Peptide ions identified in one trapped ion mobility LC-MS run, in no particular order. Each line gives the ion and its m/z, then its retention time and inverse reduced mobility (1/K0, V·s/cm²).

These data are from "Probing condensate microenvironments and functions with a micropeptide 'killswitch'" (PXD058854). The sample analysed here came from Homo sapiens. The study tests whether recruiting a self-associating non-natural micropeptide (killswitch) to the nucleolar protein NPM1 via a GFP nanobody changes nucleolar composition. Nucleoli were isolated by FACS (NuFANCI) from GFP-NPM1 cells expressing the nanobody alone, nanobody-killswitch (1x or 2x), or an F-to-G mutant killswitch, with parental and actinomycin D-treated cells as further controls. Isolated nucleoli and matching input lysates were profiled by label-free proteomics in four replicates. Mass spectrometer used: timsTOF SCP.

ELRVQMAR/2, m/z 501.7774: 18.3 min, 1/K0 0.873
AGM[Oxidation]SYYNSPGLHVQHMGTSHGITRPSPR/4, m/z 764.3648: 22.7 min, 1/K0 0.975
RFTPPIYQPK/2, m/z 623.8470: 26.5 min, 1/K0 0.987
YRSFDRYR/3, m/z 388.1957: 13.5 min, 1/K0 0.700
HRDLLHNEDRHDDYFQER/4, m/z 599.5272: 18.6 min, 1/K0 0.855
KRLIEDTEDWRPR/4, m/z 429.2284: 22.4 min, 1/K0 0.754
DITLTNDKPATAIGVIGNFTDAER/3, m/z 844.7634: 47.9 min, 1/K0 1.088
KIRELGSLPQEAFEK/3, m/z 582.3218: 30.3 min, 1/K0 0.803
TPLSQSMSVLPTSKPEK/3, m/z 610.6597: 32.8 min, 1/K0 0.920
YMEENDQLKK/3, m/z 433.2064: 13.4 min, 1/K0 0.731
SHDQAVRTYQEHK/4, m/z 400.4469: 10.9 min, 1/K0 0.697
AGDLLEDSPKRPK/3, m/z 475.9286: 17.0 min, 1/K0 0.740
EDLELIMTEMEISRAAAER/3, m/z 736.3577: 50.4 min, 1/K0 0.974
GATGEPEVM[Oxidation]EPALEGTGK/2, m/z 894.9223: 25.9 min, 1/K0 1.080
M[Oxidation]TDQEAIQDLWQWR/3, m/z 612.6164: 49.4 min, 1/K0 0.867
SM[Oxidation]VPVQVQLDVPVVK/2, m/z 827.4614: 44.1 min, 1/K0 1.090
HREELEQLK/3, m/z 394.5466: 13.6 min, 1/K0 0.745
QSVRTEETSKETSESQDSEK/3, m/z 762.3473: 11.0 min, 1/K0 0.999
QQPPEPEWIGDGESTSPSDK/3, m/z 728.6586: 31.1 min, 1/K0 0.990
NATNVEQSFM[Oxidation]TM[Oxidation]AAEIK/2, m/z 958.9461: 34.4 min, 1/K0 1.152
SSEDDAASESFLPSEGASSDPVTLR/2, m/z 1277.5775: 40.5 min, 1/K0 1.314
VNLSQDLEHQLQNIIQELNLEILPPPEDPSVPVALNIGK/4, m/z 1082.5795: 64.4 min, 1/K0 1.012
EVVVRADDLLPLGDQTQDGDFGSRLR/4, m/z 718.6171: 44.1 min, 1/K0 0.968
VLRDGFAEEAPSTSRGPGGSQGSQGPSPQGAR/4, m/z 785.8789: 21.6 min, 1/K0 1.018
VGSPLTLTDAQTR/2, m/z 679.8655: 30.3 min, 1/K0 0.974
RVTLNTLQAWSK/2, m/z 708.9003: 33.3 min, 1/K0 1.032
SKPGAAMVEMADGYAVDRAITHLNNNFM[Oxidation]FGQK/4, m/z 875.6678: 46.6 min, 1/K0 1.051